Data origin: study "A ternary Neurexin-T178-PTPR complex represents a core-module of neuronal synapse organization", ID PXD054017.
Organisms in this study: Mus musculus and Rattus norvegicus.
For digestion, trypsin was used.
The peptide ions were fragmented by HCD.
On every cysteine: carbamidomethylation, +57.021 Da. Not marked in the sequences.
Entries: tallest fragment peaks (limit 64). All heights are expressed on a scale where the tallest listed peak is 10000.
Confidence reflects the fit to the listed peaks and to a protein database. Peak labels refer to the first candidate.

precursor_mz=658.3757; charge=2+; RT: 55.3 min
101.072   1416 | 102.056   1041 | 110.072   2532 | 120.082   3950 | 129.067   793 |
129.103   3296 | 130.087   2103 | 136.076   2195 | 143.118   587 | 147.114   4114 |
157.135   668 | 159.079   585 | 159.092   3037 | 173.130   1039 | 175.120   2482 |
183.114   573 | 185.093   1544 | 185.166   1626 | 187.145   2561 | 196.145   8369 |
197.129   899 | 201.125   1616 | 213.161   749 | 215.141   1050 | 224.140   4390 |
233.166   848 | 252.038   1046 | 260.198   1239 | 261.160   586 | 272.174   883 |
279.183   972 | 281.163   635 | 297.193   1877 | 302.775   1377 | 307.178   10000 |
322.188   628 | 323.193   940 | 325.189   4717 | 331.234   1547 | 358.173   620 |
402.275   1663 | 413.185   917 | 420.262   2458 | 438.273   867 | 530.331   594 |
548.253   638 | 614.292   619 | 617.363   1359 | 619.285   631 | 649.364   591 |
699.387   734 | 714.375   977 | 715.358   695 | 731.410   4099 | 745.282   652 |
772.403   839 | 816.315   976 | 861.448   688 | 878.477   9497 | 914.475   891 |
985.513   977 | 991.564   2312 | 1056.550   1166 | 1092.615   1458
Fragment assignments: no ion series assigned
Candidate: no confident match